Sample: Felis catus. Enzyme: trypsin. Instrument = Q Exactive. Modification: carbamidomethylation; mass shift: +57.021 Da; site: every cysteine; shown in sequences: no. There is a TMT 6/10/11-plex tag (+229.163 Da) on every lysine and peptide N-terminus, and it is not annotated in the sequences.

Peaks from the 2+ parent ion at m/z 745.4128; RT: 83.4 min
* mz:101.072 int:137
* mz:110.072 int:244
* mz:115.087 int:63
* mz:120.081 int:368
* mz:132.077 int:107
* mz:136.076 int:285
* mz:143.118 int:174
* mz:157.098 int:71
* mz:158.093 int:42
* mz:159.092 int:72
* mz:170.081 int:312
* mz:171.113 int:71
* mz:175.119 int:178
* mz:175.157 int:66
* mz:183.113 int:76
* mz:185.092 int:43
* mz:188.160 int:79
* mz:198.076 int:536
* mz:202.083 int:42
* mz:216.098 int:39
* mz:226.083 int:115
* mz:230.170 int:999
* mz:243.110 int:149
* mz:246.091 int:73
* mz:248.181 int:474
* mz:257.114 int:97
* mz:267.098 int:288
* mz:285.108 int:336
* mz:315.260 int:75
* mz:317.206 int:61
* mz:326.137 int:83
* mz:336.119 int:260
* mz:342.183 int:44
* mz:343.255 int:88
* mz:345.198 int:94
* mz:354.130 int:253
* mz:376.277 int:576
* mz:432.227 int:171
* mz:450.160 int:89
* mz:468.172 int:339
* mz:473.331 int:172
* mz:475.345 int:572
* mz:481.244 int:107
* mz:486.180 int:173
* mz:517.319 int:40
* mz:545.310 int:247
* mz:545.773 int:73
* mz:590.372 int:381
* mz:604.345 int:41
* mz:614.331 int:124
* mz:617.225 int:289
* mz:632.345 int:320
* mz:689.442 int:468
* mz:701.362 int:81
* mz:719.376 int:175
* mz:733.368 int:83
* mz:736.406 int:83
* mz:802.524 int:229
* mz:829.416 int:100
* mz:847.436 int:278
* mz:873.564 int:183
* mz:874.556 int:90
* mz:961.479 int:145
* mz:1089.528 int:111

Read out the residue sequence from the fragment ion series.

The neutral mass of the precursor (m/z 745.4128, 2+) is 1488.811 Da.

b series (read from the N-terminus; start 1.007, a proton):
b1 345.198: +344.191 = D with the terminal +229.16
b2 432.227: +87.029 = S
b3 545.310: +113.083 = L/I
b4 632.345: +87.035 = S
b5 719.376: +87.031 = S
b6 847.436: +128.060 = Q
b7 961.479: +114.043 = N
b8 1089.528: +128.049 = Q
MH+ minus water minus the last b ion: 382.28 = residues left unassigned

So far the sequence reads DSLSSQNQ<gap 382.28>, with masses in place of the unread parts. Mass does not tell L from I, so L stands for either.

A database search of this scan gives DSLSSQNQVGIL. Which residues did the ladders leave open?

- VGIL: calculated 382.258, observed 382.28
The peptide's calculated mass is 1488.799 Da.

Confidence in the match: 90%
Ions assigned:
  101.072 immonium Q
  230.170 whole tag
  317.206 a1
  345.198 b1
  432.227 b2
  517.319 a3
  545.310 b3
  604.345 a4
  614.331 b4-H2O
  632.345 b4
  701.362 b5-H2O
  719.376 b5
  736.406 p-H2O(2+)
  829.416 b6-H2O
  847.436 b6
  961.479 b7
  1089.528 b8